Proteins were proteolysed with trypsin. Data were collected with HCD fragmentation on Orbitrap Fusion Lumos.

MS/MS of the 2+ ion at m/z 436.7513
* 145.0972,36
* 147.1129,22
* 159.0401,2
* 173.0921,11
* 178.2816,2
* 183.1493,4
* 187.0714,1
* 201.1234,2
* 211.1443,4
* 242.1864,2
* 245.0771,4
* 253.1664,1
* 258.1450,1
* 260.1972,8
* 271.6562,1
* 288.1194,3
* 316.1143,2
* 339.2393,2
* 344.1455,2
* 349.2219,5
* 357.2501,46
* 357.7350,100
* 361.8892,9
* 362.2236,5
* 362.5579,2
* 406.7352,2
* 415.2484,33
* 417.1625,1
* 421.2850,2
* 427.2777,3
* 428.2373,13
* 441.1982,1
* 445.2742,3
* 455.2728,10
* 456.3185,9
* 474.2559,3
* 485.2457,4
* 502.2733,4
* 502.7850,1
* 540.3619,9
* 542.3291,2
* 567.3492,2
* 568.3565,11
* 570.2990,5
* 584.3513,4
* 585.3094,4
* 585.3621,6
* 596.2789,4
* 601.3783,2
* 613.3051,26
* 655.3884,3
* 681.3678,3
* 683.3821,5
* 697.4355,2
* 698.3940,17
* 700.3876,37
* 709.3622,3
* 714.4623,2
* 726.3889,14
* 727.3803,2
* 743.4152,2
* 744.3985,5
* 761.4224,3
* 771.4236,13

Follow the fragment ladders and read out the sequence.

Precursor record: m/z 436.7513 | charge 2+ | neutral mass 871.488 Da.

y series, reading in from the C-terminus, initial value water plus a proton (19.018):
y1 147.1129: +128.0951 = K
y2 260.1972: +113.0843 = L/I
y4 445.2742: +185.0770 = tentatively A + N, or G + Q, order unknown
y5 601.3783: +156.1041 = R
y6 714.4623: +113.0840 = L/I
Remainder from the last y ion to MH+: 158.03 = D with the terminal +43.01

Reading from the N-terminal end, the b series starts at a proton (1.007):
b1 159.0401: +158.0328 = D with the terminal +43.01
b? 485.2457: +326.2056 = a gap, left open
b? 613.3051: +128.0594 = Q
b? 726.3889: +113.0838 = L/I
Difference between MH+ less water and the last b ion: 128.10 = K

From b 485.2457, y 445.2742 and the neutral mass: 57.02 = G

The peptide comes out as [Carbamyl]-DLRGQLK, calculated mass 871.488 Da. The masses do not tell L from I, so that choice is not read from the ladders.

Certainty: good, 85%
Fragment ions: y1 147.1129 | b1 159.0401 | y2-H2O 242.1864 | y2 260.1972 | y6-NH3^2 349.2219 | y6^2 357.7350 | precursor-NH3^2 428.2373 | y4 445.2742 | internal-LRGQ 455.2728 | b4 485.2457 | y5-NH3 584.3513 | a5 585.3094 | b5-NH3 596.2789 | y5 601.3783 | b5 613.3051 | y6-NH3 697.4355 | a6 698.3940 | b6-NH3 709.3622 | y6 714.4623 | b6 726.3889